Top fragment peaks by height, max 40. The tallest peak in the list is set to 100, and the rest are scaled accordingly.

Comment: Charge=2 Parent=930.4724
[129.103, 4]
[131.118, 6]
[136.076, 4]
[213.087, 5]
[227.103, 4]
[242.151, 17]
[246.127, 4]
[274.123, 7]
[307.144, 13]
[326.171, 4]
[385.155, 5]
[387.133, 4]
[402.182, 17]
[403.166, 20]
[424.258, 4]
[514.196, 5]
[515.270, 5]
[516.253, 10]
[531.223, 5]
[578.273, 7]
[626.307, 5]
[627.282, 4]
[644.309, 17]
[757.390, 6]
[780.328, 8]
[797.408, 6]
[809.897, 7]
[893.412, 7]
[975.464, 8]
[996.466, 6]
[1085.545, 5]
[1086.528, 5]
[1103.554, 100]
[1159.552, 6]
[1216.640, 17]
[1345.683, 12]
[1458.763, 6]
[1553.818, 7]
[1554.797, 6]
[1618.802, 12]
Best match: LQC(cam)LEIPILSDRDC(cam)K
Certainty: very high
Not ruled out: nothing close
Formula: C78H134N22O26S2
Intensity explained: 82%
Neutral mass: 1858.930 Da
Matched peaks:
- 307.144: y2
- 578.273: y4
- 780.328: y6
- 893.412: y7
- 1103.554: y9
- 1216.640: y10
- 1345.683: y11
- 1458.763: y12
- 1618.802: y13
- 809.897: y13++
- 242.151: b2
- 402.182: b3
- 515.270: b4
- 644.309: b5
- 757.390: b6
- 1553.818: b13
- 129.103: y1-H2O
- 1085.545: y9-H2O
- 1086.528: y9-NH3
- 385.155: b3-NH3
- 627.282: b5-NH3
- 246.127: int(C(cam)L-CO)
- 274.123: int(C(cam)L)
- 403.166: int(C(cam)LE)
- 516.253: int(C(cam)LEI)
- 531.223: int(QC(cam)LE)

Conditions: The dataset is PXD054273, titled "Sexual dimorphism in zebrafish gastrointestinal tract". The sample material stems from Danio rerio. Conditions of this sample: material: gastrointestinal tract. Digestion was done with trypsin. Tandem mass spectra were obtained on Q Exactive HF by means of HCD fragmentation.